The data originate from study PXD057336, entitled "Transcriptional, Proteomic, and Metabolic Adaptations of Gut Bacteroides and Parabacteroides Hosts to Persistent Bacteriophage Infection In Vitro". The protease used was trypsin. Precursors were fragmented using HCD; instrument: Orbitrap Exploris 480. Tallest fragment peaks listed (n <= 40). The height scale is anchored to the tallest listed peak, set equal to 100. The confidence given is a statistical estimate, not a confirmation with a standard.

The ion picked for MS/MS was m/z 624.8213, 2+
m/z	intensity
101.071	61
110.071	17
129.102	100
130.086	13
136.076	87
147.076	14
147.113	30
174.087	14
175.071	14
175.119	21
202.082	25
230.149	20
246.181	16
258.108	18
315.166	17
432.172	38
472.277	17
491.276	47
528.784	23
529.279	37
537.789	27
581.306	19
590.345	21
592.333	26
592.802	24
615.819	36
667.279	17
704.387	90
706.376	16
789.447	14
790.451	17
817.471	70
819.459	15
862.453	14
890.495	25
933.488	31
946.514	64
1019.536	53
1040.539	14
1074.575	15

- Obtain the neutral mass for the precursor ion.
  From (m/z − 1.00728) × 2 we get 1247.628 Da.

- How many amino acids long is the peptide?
  Residue count: 11.

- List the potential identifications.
  SSQEINVGMKR, probability 0.99

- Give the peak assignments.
  101.071 -> imm Q, 147.076 -> a2, 175.071 -> b2, 175.119 -> y1, 258.108 -> QE internal, 432.172 -> b4, 491.276 -> y4, 528.784 -> y9-H2O++, 529.279 -> y9-NH3++, 537.789 -> y9++, 581.306 -> y10++, 590.345 -> y5, 615.819 -> precursor-H2O++, 704.387 -> y6, 817.471 -> y7, 946.514 -> y8, 1074.575 -> y9
Probable second peptide in the scan: TKEALNLSASSK/2 at m/z 624.84, with 147.113 -> y1, 230.149 -> b2, 592.333 -> y6, 706.376 -> y7, 819.459 -> y8, 890.495 -> y9, 1019.536 -> y10